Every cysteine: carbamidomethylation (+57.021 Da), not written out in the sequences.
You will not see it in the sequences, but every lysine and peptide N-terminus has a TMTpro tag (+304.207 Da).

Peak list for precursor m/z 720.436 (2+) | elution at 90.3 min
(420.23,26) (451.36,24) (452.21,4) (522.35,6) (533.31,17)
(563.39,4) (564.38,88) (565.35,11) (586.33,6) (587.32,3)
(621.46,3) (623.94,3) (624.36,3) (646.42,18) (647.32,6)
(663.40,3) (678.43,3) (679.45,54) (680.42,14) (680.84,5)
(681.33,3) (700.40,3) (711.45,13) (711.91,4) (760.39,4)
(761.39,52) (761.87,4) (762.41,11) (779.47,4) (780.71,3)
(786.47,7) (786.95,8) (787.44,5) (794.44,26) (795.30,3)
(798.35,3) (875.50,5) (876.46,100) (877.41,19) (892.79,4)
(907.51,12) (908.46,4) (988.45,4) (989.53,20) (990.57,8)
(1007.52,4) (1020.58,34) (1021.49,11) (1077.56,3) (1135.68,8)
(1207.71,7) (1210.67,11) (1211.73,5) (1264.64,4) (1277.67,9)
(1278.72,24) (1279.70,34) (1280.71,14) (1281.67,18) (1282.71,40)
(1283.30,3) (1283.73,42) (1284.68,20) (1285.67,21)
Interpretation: DLLDDLK
Match probability: 50%
Other possibilities: DLIDDLK, probability 50%
The sequence fits with Ile and with Leu.
Precursor neutral mass: 1438.857 Da
Fragment ions, assuming the first: y1 +K (451.36) | y2 +L (564.38) | y3 +D (679.45) | y4 +D (794.44) | y5 +L (907.51) | y6 +L (1020.58) | b1 +D (420.23) | b2 +L (533.31) | b3 +L (646.42) | b4 +D (761.39) | b5 +D (876.46) | b6 +L (989.53) | parent-H2O^2 (711.45) | y1 iso1 (452.21) | y2 iso1 (565.35) | b3 iso1 (647.32) | y3 iso1 (680.42) | y4 iso1 (795.30) | b5 iso1 (877.41) | y5 iso1 (908.46) | b6 iso1 (990.57) | y6 iso1 (1021.49)

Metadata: The sample was prepared from Macaca mulatta. Protein cleavage by trypsin. Instrument for these spectra: Orbitrap Fusion. Expect fragment mass errors of up to 0.5 m/z.